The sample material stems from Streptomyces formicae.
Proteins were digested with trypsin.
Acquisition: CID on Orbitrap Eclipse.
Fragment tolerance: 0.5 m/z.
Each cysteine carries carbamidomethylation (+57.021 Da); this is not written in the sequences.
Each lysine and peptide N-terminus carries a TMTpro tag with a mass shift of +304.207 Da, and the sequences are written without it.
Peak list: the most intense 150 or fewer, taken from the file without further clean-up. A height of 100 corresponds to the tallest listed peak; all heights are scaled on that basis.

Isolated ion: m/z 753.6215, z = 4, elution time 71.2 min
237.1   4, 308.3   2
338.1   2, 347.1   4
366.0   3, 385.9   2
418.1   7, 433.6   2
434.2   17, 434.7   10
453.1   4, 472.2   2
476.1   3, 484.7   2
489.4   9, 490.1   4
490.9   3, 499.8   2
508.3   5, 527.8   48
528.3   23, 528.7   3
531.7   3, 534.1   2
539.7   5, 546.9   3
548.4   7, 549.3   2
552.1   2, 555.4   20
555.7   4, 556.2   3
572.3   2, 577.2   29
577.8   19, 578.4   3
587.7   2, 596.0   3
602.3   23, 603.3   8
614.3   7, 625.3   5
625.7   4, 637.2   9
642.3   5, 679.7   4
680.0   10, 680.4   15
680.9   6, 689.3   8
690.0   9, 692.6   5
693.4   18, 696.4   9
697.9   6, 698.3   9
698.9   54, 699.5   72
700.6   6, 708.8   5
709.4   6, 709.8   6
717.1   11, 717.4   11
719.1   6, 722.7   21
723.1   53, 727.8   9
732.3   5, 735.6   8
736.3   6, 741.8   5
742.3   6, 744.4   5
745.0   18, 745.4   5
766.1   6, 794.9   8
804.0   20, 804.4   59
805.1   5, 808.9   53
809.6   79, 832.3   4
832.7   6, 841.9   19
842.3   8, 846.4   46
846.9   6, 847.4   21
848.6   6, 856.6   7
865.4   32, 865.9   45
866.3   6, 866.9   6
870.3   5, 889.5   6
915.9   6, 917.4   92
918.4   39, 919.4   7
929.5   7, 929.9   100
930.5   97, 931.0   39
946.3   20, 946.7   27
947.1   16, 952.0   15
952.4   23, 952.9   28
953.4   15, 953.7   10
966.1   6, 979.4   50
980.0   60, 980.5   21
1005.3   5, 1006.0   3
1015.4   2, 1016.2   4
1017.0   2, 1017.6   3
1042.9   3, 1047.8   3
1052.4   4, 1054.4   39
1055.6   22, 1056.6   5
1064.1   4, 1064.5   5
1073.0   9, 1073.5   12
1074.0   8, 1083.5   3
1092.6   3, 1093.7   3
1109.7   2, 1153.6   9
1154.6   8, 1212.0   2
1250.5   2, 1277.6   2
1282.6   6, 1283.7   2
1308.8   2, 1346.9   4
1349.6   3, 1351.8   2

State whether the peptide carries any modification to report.
Modifications to report: none.

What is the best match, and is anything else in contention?
QRYDLEYGSAEIEVHAEDLAAGDR (99%)

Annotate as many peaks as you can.
y3 (347.1); y4 (418.1); b4++ (434.2); y5 (489.4); y10++ (527.8); b6++ (555.4); y6 (602.3); y6 isotope (603.3); b7++ (637.2); y13++ (698.3); y7 (717.4); b16+++ (723.1); b18+++ (804.4); b11++ (808.9); y16++ or b19+++ (841.9); y8 (846.4); b12++ (865.4); y9 (917.4); y9 isotope (918.4); b13++ (929.9); b23+++ (946.7); y18++ (952.0); b14++ (980.0); y10 (1054.4); y10 isotope (1055.6); y20++ (1073.5); b6 (1109.7); y11 (1153.6); y12 (1282.6); y12 isotope (1283.7)